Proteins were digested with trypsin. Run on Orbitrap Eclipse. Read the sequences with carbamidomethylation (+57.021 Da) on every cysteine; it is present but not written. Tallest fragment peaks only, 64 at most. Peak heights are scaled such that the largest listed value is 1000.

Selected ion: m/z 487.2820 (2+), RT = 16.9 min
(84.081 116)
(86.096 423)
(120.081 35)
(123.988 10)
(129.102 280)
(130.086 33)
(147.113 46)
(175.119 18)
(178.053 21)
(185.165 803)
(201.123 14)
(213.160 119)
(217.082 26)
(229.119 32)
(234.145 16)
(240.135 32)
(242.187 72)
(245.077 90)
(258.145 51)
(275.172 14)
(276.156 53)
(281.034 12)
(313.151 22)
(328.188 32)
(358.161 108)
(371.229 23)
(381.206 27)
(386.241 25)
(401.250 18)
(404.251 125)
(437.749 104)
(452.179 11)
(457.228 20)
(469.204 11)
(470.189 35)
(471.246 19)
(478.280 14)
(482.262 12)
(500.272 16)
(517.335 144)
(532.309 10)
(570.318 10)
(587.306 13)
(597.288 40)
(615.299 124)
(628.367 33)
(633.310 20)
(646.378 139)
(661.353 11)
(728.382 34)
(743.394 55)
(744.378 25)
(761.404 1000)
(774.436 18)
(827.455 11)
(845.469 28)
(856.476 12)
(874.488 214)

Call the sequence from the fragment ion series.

The precursor appears at m/z 487.2820 with charge 2+; its neutral mass is 972.549 Da.

Start at 19.018 (water plus a proton) and follow the y series from the C-terminus:
y1 147.113: +128.095 = K
y2 276.156: +129.043 = E
y3 404.251: +128.095 = K
y4 517.335: +113.084 = L/I
y5 646.378: +129.043 = E
y6 761.404: +115.026 = D
y7 874.488: +113.084 = L/I
From the final y ion to the whole peptide (MH+): 99.07 = V

b series, reading in from the N-terminus, initial value a proton (1.007):
b2 213.160: +212.153 = a gap (could be L/I + V, in either order)
b3 328.188: +115.028 = D
b4 457.228: +129.040 = E
b5 570.318: +113.090 = L/I
b7 827.455: +257.137 = a gap (could be E + K, or R + T, in either order)
Remainder from the last b ion to MH+ minus water: 128.09 = K

The match is VIDELKEK (calculated mass 972.549 Da). The mass differences alone cannot distinguish L from I.

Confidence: confident, 99%
Peak identities: imm. K-NH3 (84.081), imm. L/I (86.096), y1-H2O (129.102), y1-NH3 (130.086), y1 (147.113), a2 (185.165), int. ID-CO (201.123), b2 (213.160), int. DE-CO (217.082), int. ID (229.119), int. LK (242.187), int. DE (245.077), y2-H2O (258.145), y2 (276.156), b3 (328.188), int. IDE (358.161), int. ELK (371.229), y6^2 (381.206), y3-H2O (386.241), y3 (404.251), y7^2 (437.749), b4 (457.228), int. IDEL (471.246), p-H2O^2 (478.280), int. ELKE (500.272), y4 (517.335), b5 (570.318), y5-H2O (628.367), y5 (646.378), y6-H2O (743.394), y6-NH3 (744.378), y6 (761.404), b7 (827.455), y7-H2O (856.476), y7 (874.488)
Probably co-isolated: KALEGALSGK [z=2] - y6 (532.309), y7 (661.353), y8 (774.436), y9 (845.469)